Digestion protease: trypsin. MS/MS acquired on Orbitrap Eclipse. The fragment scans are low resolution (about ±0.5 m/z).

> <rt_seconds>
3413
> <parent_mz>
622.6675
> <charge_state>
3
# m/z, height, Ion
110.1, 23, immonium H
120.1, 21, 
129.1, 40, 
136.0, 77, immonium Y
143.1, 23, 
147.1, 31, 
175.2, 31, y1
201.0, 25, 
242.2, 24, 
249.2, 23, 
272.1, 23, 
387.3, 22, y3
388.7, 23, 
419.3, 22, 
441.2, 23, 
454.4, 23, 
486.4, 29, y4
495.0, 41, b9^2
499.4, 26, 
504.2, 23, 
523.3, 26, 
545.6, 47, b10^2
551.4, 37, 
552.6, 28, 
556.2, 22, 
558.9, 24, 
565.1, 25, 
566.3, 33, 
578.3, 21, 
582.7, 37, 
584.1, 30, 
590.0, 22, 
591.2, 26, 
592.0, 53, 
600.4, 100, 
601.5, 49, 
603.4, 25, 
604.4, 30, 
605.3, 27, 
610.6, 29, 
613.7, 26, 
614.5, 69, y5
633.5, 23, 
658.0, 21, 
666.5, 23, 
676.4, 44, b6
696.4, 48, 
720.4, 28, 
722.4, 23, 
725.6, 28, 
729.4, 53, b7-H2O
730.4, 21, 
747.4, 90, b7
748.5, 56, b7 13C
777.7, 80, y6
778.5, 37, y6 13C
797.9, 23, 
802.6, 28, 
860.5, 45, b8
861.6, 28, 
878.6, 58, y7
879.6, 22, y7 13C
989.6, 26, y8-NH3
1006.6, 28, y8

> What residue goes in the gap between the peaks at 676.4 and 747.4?
The peaks are 71.0 apart, matching alanine (A) with residue mass 71.0.

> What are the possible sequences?
HPQSPEALQTYQVVLR [0.99]

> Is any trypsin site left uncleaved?
Missed sites: 0.

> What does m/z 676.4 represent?
m/z: 676.4 | Ion: b6 | Description: the first 6 residues (HPQSPE), charge 1+

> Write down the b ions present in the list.
b6, b7, b8, b9 and b10.

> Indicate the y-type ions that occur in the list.
y1, y3, y4, y5, y6, y7 and y8.